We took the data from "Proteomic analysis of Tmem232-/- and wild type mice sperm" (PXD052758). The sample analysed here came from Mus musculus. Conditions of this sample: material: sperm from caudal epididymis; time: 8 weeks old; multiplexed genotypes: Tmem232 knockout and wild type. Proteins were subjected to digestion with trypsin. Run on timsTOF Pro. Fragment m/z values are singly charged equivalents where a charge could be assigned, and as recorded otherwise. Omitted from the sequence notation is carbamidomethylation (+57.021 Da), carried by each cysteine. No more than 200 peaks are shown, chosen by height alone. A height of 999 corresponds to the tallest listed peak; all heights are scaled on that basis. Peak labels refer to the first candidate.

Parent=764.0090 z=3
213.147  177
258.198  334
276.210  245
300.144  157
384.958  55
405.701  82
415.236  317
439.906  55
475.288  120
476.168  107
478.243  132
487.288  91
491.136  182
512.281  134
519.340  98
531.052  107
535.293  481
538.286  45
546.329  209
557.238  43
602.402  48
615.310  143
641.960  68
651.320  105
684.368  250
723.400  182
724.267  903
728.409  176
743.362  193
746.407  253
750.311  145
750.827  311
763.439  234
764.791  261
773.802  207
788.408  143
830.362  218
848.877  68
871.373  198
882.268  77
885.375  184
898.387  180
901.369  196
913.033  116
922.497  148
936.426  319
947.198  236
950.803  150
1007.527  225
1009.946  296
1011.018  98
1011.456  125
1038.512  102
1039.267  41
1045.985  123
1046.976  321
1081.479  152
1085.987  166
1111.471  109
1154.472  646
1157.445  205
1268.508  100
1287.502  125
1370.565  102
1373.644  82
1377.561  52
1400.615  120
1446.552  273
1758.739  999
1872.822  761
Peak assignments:
m/z 535.293: y(4)
m/z 1154.472: y(9)
m/z 1758.739: y(14)
m/z 936.426: y(15)++
m/z 1009.946: y(16)++
m/z 746.407: b(7)
m/z 871.373: y(14)-NH3++
m/z 615.310: b(6)-H2O
m/z 728.409: b(7)-H2O
Sequence: EAAFLTIVCMEEMDDMEKK (0.90)
PTMs: only the fixed ones | Theoretical neutral mass: 2289.0037 Da | Precursor error: +0.6 ppm | Matched intensity: 25% | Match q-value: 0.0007 | Protein match: Gamma-interferon-inducible lysosomal thiol reductase (Ifi30, Q9ESY9) | Location: 137-155 | Stretches of unproven order: E1-A3, T6-I7, V8-M10, E11-D15, M16-K19